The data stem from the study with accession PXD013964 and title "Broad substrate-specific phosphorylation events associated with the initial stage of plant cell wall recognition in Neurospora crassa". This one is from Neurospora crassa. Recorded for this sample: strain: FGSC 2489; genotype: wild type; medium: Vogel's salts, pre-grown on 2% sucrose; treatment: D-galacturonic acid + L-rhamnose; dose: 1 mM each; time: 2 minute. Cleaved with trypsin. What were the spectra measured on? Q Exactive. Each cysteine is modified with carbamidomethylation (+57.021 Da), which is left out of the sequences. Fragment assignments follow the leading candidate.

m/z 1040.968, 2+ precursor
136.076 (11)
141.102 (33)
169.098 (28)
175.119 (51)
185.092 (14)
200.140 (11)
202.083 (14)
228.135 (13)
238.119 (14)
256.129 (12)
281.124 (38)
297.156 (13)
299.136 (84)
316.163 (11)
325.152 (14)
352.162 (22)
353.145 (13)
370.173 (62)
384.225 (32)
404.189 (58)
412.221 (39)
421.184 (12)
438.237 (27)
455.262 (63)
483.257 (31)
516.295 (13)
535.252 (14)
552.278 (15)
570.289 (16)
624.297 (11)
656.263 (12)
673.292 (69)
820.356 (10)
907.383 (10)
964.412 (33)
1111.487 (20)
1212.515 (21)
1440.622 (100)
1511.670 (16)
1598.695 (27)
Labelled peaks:
m/z 141.102: a2
m/z 169.098: b2
m/z 175.119: y1
m/z 185.092: internal-PS
m/z 202.083: internal-SN
m/z 228.135: a3
m/z 238.119: b3-H2O
m/z 256.129: b3
m/z 281.124: internal-PSN-H2O
m/z 299.136: internal-PSN
m/z 352.162: b4-H2O
m/z 353.145: b4-NH3
m/z 370.173: b4
m/z 404.189: y3
m/z 412.221: internal-PSNI
m/z 455.262: a5
m/z 483.257: b5
m/z 552.278: b6-H2O
m/z 570.289: b6
m/z 624.297: b7-NH3
m/z 656.263: y6-NH3
m/z 673.292: y6
m/z 820.356: y7
m/z 907.383: y8
m/z 964.412: y9
m/z 1111.487: y10
m/z 1212.515: y11
m/z 1440.622: y13
m/z 1511.670: y14
m/z 1598.695: y15
Best hit: APSNISAPMTFGSFPGDNDR
Probability: 99%
Modified residues: none; Molecular formula: C89H133N25O31S; Cleavages seen: 14 of 19; Neutral mass: 2079.921 Da; Order not shown by the fragments: A1-P2, P8-M9, P15-D17, N18-D19